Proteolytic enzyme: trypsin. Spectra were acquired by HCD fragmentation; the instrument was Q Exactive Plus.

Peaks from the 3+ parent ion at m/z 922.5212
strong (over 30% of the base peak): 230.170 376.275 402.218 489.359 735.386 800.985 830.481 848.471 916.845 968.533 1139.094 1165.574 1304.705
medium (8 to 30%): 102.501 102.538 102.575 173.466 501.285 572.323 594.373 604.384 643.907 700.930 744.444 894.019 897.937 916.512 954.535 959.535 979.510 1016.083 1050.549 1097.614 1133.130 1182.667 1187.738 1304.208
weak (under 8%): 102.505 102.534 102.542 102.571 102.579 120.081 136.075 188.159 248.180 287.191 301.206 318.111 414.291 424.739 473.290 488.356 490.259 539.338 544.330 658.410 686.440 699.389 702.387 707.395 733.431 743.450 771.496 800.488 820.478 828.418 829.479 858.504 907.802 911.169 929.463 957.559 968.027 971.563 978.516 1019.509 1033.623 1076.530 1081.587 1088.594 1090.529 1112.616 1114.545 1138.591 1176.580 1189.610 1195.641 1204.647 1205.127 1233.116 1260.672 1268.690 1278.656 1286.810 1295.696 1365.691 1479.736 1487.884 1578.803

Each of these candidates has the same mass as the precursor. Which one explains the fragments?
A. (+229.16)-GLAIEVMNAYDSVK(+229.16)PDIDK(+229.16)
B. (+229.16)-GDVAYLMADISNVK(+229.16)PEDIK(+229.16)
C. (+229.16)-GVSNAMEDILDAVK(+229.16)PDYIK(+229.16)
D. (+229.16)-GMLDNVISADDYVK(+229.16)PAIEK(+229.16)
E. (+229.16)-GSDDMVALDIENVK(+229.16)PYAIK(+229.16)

It is B, (+229.16)-GDVAYLMADISNVK(+229.16)PEDIK(+229.16). Totals of matched b and y ions: 5 for A, 37 for B, 6 for C, 3 for D and 5 for E.

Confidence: 0.90
Fragment assignments: 376.275 -> y1, 489.359 -> y2, 604.384 -> y3, 733.431 -> y4, 830.481 -> y5, 1187.738 -> y6, 594.373 -> y6²⁺, 1286.810 -> y7, 643.907 -> y7²⁺, 700.930 -> y8²⁺, 1487.884 -> y9, 744.444 -> y9²⁺, 800.985 -> y10²⁺, 858.504 -> y11²⁺, 894.019 -> y12²⁺, 959.535 -> y13²⁺, 1016.083 -> y14²⁺, 1097.614 -> y15²⁺, 1133.130 -> y16²⁺, 1182.667 -> y17²⁺, 287.191 -> b1, 402.218 -> b2, 501.285 -> b3, 572.323 -> b4, 735.386 -> b5, 848.471 -> b6, 979.510 -> b7, 1050.549 -> b8, 1165.574 -> b9, 1278.656 -> b10, 1365.691 -> b11, 1479.736 -> b12, 1578.803 -> b13, 968.533 -> b14²⁺, 1081.587 -> b16²⁺, 1139.094 -> b17²⁺, 1195.641 -> b18²⁺, 473.290 -> a3, 544.330 -> a4, 707.395 -> a5, 820.478 -> a6, 916.512 -> prec-H2O³⁺, 916.845 -> prec-NH3³⁺, 318.111 -> int MAD, 658.410 -> int SNVK(+229.16), 699.389 -> int K(+229.16)PED, 136.075 -> Y immonium, 230.170 -> intact tag